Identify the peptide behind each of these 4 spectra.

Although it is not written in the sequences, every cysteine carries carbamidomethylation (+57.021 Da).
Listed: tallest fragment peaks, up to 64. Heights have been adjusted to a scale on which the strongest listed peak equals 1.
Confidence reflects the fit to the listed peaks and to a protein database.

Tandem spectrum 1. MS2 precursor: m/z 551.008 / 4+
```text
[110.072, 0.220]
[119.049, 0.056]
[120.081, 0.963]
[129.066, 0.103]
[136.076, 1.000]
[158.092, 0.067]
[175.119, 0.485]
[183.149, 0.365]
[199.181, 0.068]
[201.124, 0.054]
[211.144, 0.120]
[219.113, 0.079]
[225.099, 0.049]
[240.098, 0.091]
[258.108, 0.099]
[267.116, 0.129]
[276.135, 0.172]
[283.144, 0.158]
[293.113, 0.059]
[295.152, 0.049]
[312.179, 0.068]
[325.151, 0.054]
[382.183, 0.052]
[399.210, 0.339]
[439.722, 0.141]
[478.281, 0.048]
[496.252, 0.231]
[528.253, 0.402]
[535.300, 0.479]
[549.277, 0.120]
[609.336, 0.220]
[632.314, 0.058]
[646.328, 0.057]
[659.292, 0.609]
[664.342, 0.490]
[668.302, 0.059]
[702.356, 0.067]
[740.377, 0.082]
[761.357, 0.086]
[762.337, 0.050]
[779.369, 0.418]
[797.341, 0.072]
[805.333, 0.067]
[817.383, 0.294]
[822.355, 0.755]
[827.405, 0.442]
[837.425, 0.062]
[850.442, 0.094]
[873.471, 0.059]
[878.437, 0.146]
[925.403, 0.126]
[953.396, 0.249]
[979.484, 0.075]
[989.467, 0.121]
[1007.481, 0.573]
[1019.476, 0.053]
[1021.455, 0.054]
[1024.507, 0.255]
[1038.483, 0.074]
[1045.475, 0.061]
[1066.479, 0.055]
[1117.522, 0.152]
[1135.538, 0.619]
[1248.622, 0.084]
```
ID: PISNHTEVEQLMYMESHR
ID confidence: very high
Monoisotopic mass: 2200.0041 Da
Bonds covered: 13 of 17
Observed mass: 2200.003 Da
Order not shown by the fragments: P1-I2, S3-H5, T6-E7
Assignments:
```text
[110.072, 0.220] <imm(H)>
[119.049, 0.056] <unassigned>
[120.081, 0.963] <unassigned>
[129.066, 0.103] <unassigned>
[136.076, 1.000] <imm(Y)>
[158.092, 0.067] <y1-NH3>
[175.119, 0.485] <y1>
[183.149, 0.365] <a2>
[199.181, 0.068] <unassigned>
[201.124, 0.054] <IS internal>
[211.144, 0.120] <b2>
[219.113, 0.079] <unassigned>
[225.099, 0.049] <SH internal>
[240.098, 0.091] <EQ-H2O internal>
[258.108, 0.099] <EQ internal>
[267.116, 0.129] <unassigned>
[276.135, 0.172] <unassigned>
[283.144, 0.158] <unassigned>
[293.113, 0.059] <unassigned>
[295.152, 0.049] <y2-NH3>
[312.179, 0.068] <y2>
[325.151, 0.054] <unassigned>
[382.183, 0.052] <y3-NH3>
[399.210, 0.339] <y3>
[439.722, 0.141] <b8++>
[478.281, 0.048] <unassigned>
[496.252, 0.231] <unassigned>
[528.253, 0.402] <y4>
[535.300, 0.479] <unassigned>
[549.277, 0.120] <b5>
[609.336, 0.220] <unassigned>
[632.314, 0.058] <b6-H2O>
[646.328, 0.057] <unassigned>
[659.292, 0.609] <y5>
[664.342, 0.490] <unassigned>
[668.302, 0.059] <unassigned>
[702.356, 0.067] <unassigned>
[740.377, 0.082] <unassigned>
[761.357, 0.086] <b7-H2O>
[762.337, 0.050] <b7-NH3>
[779.369, 0.418] <b7>
[797.341, 0.072] <unassigned>
[805.333, 0.067] <y6-NH3>
[817.383, 0.294] <unassigned>
[822.355, 0.755] <y6>
[827.405, 0.442] <unassigned>
[837.425, 0.062] <unassigned>
[850.442, 0.094] <a8>
[873.471, 0.059] <unassigned>
[878.437, 0.146] <b8>
[925.403, 0.126] <unassigned>
[953.396, 0.249] <y7>
[979.484, 0.075] <a9>
[989.467, 0.121] <b9-H2O>
[1007.481, 0.573] <b9>
[1019.476, 0.053] <unassigned>
[1021.455, 0.054] <unassigned>
[1024.507, 0.255] <unassigned>
[1038.483, 0.074] <unassigned>
[1045.475, 0.061] <unassigned>
[1066.479, 0.055] <y8>
[1117.522, 0.152] <b10-H2O>
[1135.538, 0.619] <b10>
[1248.622, 0.084] <b11>
```

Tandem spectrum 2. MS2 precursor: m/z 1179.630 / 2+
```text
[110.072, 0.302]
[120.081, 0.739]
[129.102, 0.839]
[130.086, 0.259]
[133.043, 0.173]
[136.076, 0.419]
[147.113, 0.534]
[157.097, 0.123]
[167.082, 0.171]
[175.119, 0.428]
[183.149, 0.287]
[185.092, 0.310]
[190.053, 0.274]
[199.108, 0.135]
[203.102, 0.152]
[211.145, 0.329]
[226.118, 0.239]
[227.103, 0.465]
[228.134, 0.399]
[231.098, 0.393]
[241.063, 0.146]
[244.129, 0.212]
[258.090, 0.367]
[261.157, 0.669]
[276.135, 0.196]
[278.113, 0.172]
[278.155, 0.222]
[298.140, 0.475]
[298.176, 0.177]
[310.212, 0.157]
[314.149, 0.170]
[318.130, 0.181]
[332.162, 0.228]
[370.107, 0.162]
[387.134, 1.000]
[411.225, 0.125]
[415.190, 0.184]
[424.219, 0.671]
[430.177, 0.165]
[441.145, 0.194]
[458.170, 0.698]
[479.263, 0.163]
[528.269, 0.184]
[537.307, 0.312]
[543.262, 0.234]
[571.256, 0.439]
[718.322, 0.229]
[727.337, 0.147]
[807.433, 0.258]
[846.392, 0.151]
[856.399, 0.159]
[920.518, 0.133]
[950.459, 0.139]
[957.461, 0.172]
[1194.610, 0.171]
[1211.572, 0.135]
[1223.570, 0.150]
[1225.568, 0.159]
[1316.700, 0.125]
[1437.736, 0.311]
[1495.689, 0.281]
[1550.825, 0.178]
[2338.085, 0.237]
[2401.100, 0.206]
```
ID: TESPIVFAHNDLLLGNVIYNK at M+1
ID confidence: very high
Monoisotopic mass: 2356.2427 Da
Bonds covered: 10 of 20
Observed mass: 2357.245 Da (M+1 peak)
Order not shown by the fragments: T1-E2, P4-I5, V6-D11, G15-V17
Assignments:
```text
[110.072, 0.302] <imm(H)>
[120.081, 0.739] <imm(F)>
[129.102, 0.839] <y1-H2O>
[130.086, 0.259] <y1-NH3>
[133.043, 0.173] <unassigned>
[136.076, 0.419] <imm(Y)>
[147.113, 0.534] <y1>
[157.097, 0.123] <unassigned>
[167.082, 0.171] <unassigned>
[175.119, 0.428] <unassigned>
[183.149, 0.287] <unassigned>
[185.092, 0.310] <unassigned>
[190.053, 0.274] <unassigned>
[199.108, 0.135] <unassigned>
[203.102, 0.152] <a2>
[211.145, 0.329] <unassigned>
[226.118, 0.239] <unassigned>
[227.103, 0.465] <unassigned>
[228.134, 0.399] <unassigned>
[231.098, 0.393] <b2>
[241.063, 0.146] <unassigned>
[244.129, 0.212] <y2-NH3>
[258.090, 0.367] <unassigned>
[261.157, 0.669] <y2>
[276.135, 0.196] <unassigned>
[278.113, 0.172] <unassigned>
[278.155, 0.222] <unassigned>
[298.140, 0.475] <unassigned>
[298.176, 0.177] <SPI internal>
[310.212, 0.157] <PIV internal>
[314.149, 0.170] <unassigned>
[318.130, 0.181] <b3>
[332.162, 0.228] <unassigned>
[370.107, 0.162] <unassigned>
[387.134, 1.000] <unassigned>
[411.225, 0.125] <unassigned>
[415.190, 0.184] <unassigned>
[424.219, 0.671] <y3>
[430.177, 0.165] <unassigned>
[441.145, 0.194] <unassigned>
[458.170, 0.698] <unassigned>
[479.263, 0.163] <unassigned>
[528.269, 0.184] <b5>
[537.307, 0.312] <y4>
[543.262, 0.234] <unassigned>
[571.256, 0.439] <unassigned>
[718.322, 0.229] <unassigned>
[727.337, 0.147] <unassigned>
[807.433, 0.258] <y7>
[846.392, 0.151] <unassigned>
[856.399, 0.159] <unassigned>
[920.518, 0.133] <y8>
[950.459, 0.139] <unassigned>
[957.461, 0.172] <unassigned>
[1194.610, 0.171] <unassigned>
[1211.572, 0.135] <b11>
[1223.570, 0.150] <unassigned>
[1225.568, 0.159] <unassigned>
[1316.700, 0.125] <unassigned>
[1437.736, 0.311] <b13>
[1495.689, 0.281] <unassigned>
[1550.825, 0.178] <b14>
[2338.085, 0.237] <unassigned>
[2401.100, 0.206] <unassigned>
```

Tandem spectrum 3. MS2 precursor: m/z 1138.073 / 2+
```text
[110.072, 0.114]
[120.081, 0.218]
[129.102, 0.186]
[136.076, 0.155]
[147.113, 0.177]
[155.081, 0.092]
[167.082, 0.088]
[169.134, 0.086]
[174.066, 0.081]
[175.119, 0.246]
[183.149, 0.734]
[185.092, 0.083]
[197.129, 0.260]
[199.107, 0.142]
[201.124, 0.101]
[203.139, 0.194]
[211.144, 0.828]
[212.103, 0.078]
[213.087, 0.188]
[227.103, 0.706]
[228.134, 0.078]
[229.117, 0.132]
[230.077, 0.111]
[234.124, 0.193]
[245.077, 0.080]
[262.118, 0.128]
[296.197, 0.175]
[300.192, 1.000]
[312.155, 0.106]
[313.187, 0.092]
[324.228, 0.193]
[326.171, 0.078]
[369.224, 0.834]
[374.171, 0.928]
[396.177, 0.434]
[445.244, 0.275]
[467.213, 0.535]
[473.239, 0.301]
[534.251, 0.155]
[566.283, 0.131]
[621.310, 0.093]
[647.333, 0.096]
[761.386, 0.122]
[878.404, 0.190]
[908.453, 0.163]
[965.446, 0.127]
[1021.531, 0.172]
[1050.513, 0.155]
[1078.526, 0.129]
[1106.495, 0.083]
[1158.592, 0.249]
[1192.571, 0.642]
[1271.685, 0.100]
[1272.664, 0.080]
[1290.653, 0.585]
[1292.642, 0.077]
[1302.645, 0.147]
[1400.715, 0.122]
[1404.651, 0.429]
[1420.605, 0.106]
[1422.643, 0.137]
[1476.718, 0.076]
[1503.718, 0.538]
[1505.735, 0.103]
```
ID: GGLAGGAAAHDSLNPDVPEFVPLA
ID confidence: high
Monoisotopic mass: 2274.1281 Da
Bonds covered: 9 of 23
Observed mass: 2274.131 Da
Order not shown by the fragments: G1-L3, A4-D11, P15-D16, P18-V21, L23-A24
Assignments:
```text
[110.072, 0.114] <imm(H)>
[120.081, 0.218] <imm(F)>
[129.102, 0.186] <unassigned>
[136.076, 0.155] <unassigned>
[147.113, 0.177] <unassigned>
[155.081, 0.092] <unassigned>
[167.082, 0.088] <unassigned>
[169.134, 0.086] <unassigned>
[174.066, 0.081] <unassigned>
[175.119, 0.246] <unassigned>
[183.149, 0.734] <unassigned>
[185.092, 0.083] <unassigned>
[197.129, 0.260] <unassigned>
[199.107, 0.142] <unassigned>
[201.124, 0.101] <unassigned>
[203.139, 0.194] <y2>
[211.144, 0.828] <unassigned>
[212.103, 0.078] <unassigned>
[213.087, 0.188] <unassigned>
[227.103, 0.706] <unassigned>
[228.134, 0.078] <b3>
[229.117, 0.132] <unassigned>
[230.077, 0.111] <unassigned>
[234.124, 0.193] <unassigned>
[245.077, 0.080] <unassigned>
[262.118, 0.128] <unassigned>
[296.197, 0.175] <unassigned>
[300.192, 1.000] <y3>
[312.155, 0.106] <PDV internal>
[313.187, 0.092] <unassigned>
[324.228, 0.193] <unassigned>
[326.171, 0.078] <VPE internal>
[369.224, 0.834] <unassigned>
[374.171, 0.928] <PEF internal>
[396.177, 0.434] <unassigned>
[445.244, 0.275] <unassigned>
[467.213, 0.535] <unassigned>
[473.239, 0.301] <VPEF internal>
[534.251, 0.155] <unassigned>
[566.283, 0.131] <unassigned>
[621.310, 0.093] <unassigned>
[647.333, 0.096] <unassigned>
[761.386, 0.122] <unassigned>
[878.404, 0.190] <b11>
[908.453, 0.163] <unassigned>
[965.446, 0.127] <b12>
[1021.531, 0.172] <unassigned>
[1050.513, 0.155] <unassigned>
[1078.526, 0.129] <b13>
[1106.495, 0.083] <unassigned>
[1158.592, 0.249] <unassigned>
[1192.571, 0.642] <b14>
[1271.685, 0.100] <unassigned>
[1272.664, 0.080] <unassigned>
[1290.653, 0.585] <unassigned>
[1292.642, 0.077] <unassigned>
[1302.645, 0.147] <unassigned>
[1400.715, 0.122] <unassigned>
[1404.651, 0.429] <b16>
[1420.605, 0.106] <unassigned>
[1422.643, 0.137] <unassigned>
[1476.718, 0.076] <unassigned>
[1503.718, 0.538] <b17>
[1505.735, 0.103] <unassigned>
```

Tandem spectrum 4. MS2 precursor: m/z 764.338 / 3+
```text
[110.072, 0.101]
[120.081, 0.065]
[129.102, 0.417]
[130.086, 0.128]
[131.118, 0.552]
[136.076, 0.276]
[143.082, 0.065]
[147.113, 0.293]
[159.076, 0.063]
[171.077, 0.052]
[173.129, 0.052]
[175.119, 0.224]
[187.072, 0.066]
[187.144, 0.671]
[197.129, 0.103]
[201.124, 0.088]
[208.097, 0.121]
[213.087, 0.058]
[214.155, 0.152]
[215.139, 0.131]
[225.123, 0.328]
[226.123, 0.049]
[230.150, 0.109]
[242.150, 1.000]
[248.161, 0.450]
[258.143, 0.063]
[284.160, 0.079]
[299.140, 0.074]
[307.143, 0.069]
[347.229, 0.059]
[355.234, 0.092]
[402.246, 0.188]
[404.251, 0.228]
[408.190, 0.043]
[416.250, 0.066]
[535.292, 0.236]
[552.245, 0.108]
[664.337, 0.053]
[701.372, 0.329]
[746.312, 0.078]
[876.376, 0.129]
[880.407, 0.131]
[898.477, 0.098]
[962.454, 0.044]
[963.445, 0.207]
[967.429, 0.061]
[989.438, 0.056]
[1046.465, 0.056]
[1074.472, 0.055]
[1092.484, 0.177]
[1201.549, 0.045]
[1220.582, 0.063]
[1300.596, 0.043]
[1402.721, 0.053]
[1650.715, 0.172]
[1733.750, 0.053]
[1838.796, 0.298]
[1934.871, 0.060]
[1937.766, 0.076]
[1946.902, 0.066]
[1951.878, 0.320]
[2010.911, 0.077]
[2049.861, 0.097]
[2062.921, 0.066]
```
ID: IQLSTGEEDKET[Phospho]DTEMGVTK
ID confidence: high
Monoisotopic mass: 2289.9924 Da
Bonds covered: 9 of 19
Observed mass: 2289.992 Da
Order not shown by the fragments: I1-Q2, S4-T12, D13-T14
Assignments:
```text
[110.072, 0.101] <unassigned>
[120.081, 0.065] <unassigned>
[129.102, 0.417] <y1-H2O>
[130.086, 0.128] <y1-NH3>
[131.118, 0.552] <unassigned>
[136.076, 0.276] <unassigned>
[143.082, 0.065] <unassigned>
[147.113, 0.293] <y1>
[159.076, 0.063] <TG internal>
[171.077, 0.052] <unassigned>
[173.129, 0.052] <LS-CO internal>
[175.119, 0.224] <unassigned>
[187.072, 0.066] <GE internal>
[187.144, 0.671] <unassigned>
[197.129, 0.103] <unassigned>
[201.124, 0.088] <LS internal>
[208.097, 0.121] <unassigned>
[213.087, 0.058] <unassigned>
[214.155, 0.152] <a2>
[215.139, 0.131] <unassigned>
[225.123, 0.328] <b2-NH3>
[226.123, 0.049] <unassigned>
[230.150, 0.109] <y2-H2O>
[242.150, 1.000] <b2>
[248.161, 0.450] <y2>
[258.143, 0.063] <KE internal>
[284.160, 0.079] <unassigned>
[299.140, 0.074] <unassigned>
[307.143, 0.069] <unassigned>
[347.229, 0.059] <y3>
[355.234, 0.092] <b3>
[402.246, 0.188] <unassigned>
[404.251, 0.228] <y4>
[408.190, 0.043] <unassigned>
[416.250, 0.066] <unassigned>
[535.292, 0.236] <y5>
[552.245, 0.108] <unassigned>
[664.337, 0.053] <y6>
[701.372, 0.329] <unassigned>
[746.312, 0.078] <unassigned>
[876.376, 0.129] <unassigned>
[880.407, 0.131] <y8>
[898.477, 0.098] <unassigned>
[962.454, 0.044] <unassigned>
[963.445, 0.207] <y9-H3PO4>
[967.429, 0.061] <unassigned>
[989.438, 0.056] <unassigned>
[1046.465, 0.056] <unassigned>
[1074.472, 0.055] <unassigned>
[1092.484, 0.177] <y10-H3PO4>
[1201.549, 0.045] <unassigned>
[1220.582, 0.063] <y11-H3PO4>
[1300.596, 0.043] <unassigned>
[1402.721, 0.053] <unassigned>
[1650.715, 0.172] <y15-H3PO4>
[1733.750, 0.053] <unassigned>
[1838.796, 0.298] <y17-H3PO4>
[1934.871, 0.060] <unassigned>
[1937.766, 0.076] <unassigned>
[1946.902, 0.066] <unassigned>
[1951.878, 0.320] <y18-H3PO4>
[2010.911, 0.077] <unassigned>
[2049.861, 0.097] <y18>
[2062.921, 0.066] <unassigned>
```

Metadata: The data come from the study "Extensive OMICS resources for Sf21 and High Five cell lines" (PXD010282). The study covers Spodoptera frugiperda and Trichoplusia ni. The sample was digested using trypsin. Multiply charged fragments may be listed at their singly charged m/z, since the data were charge-deconvoluted.